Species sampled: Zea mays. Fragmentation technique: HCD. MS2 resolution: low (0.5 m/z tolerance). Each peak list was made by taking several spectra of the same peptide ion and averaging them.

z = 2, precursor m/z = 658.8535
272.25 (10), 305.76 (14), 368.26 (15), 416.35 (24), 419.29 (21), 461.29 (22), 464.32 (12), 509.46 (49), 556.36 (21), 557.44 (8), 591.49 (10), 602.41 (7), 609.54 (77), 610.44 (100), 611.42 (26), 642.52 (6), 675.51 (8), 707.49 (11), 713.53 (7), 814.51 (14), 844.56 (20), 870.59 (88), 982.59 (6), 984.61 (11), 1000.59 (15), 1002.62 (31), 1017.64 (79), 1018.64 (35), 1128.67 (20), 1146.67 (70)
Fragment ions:
y4 416.35
y6 610.44
y6++ 305.76
y8 870.59
y9 1017.64
y9++ 509.46
y10 1146.67
y11++ 609.54
b6 707.49
b7 844.56
b9 1002.62
y9-NH3 1000.59
y10-H2O 1128.67
b9-H2O 984.61
a3 272.25
a4 419.29
y6 13C 611.42
y9 13C 1018.64
Proposed peptide: VAEFLFHGTPAK
Probability correct: 0.99
Other candidates: none in contention
Elemental formula: C63H93N15O16; Theoretical neutral mass: 1315.6925 Da; Intensity explained: 84%; Order not fixed by the main ion series: L5-F6, P10-K12